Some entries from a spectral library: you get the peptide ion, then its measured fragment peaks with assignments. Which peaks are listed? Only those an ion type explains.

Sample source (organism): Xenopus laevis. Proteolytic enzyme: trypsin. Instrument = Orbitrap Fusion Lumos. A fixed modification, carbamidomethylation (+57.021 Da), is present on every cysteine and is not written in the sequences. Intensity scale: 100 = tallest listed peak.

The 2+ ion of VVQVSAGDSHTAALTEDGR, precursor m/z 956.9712
101.071	27	Imm-Q
171.148	26	a2
199.144	27	b2
228.134	21	internal VQ
232.140	82	y2
327.202	100	b3
426.271	22	b4
577.261	19	y5
690.339	20	y6
744.345	22	y15 2+
744.853	26	y15 2+ 13C
761.381	32	y7
793.879	18	y16 2+
832.416	36	y8
848.895	19	y17-H2O 2+
849.388	45	y17-NH3 2+
857.894	27	y17 2+
933.463	38	y9
947.963	16	parent-H2O 2+
1070.525	18	y10
1157.558	31	y11
1272.566	20	y12
1329.595	57	y13
1400.638	26	y14
1470.663	18	y15-NH3
1487.661	99	y15
How sure: 99%

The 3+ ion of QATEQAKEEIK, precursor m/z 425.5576
101.071	21	a1
102.055	21	Imm-E
129.102	100	y1-H2O
130.086	45	y1-NH3
147.113	80	y1
172.107	12	a2
182.092	15	b2-H2O
183.076	22	b2-NH3
260.197	62	y2
372.173	8	internal EEI
412.182	19	b4-H2O
414.235	16	y7-H2O 2+
419.553	27	parent-H2O 3+
478.755	28	y8-H2O 2+
487.761	10	y8 2+
499.232	15	b9-H2O 2+
500.272	13	y4-H2O
518.281	18	y4
529.767	9	y9-NH3 2+
538.284	26	y9 2+
540.243	11	b5-H2O
573.800	8	y10 2+
611.276	18	b6-H2O
646.377	14	y5
717.411	22	y6
828.452	10	y7-NH3
845.466	10	y7
How sure: 99%

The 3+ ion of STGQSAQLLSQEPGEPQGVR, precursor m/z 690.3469
101.071	6	Imm-Q
102.055	6	Imm-E
127.087	2	internal PG-CO
155.081	8	internal PG
161.093	3	a2
173.127	4	internal LS-CO
175.119	7	y1
187.071	4	internal GE
189.087	10	b2
198.086	4	internal QS-H2O
201.122	4	internal LS
216.097	18	internal QS
258.107	7	internal QE
278.664	7	y5 2+
284.123	10	internal EPG
287.134	4	internal TGQ
331.209	6	y3
345.141	8	internal SQE
374.166	4	b4
420.222	30	y8 2+
556.320	39	y5
660.289	4	b7
685.368	6	y6
742.380	9	y7
773.378	11	b8
822.414	4	y8-NH3
839.437	100	y8
968.487	10	y9
1096.545	4	y10
How sure: 99%

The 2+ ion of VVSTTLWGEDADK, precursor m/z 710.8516
171.149	100	a2
199.144	43	b2
215.139	8	internal TL
286.177	10	b3
369.214	8	b4-H2O
448.205	11	y4
577.244	10	y5
634.267	45	y6
820.346	49	y7
933.432	20	y8
1034.479	23	y9
1135.518	13	y10
1222.554	64	y11
How sure: 99%

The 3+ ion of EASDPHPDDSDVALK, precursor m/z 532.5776
102.055	5	a1
110.072	7	Imm-H
129.102	9	y1-H2O
130.086	7	y1-NH3
147.113	19	y1
173.092	20	a2
183.076	73	b2-H2O
201.087	7	b2
260.196	6	y2
270.109	12	b3-H2O
331.232	7	y3
430.302	14	y4
437.176	6	internal SDPH
480.236	9	y9 2+
548.766	23	y10 2+
597.294	63	y11 2+
698.321	19	y13 2+
959.466	100	y9
How sure: 99%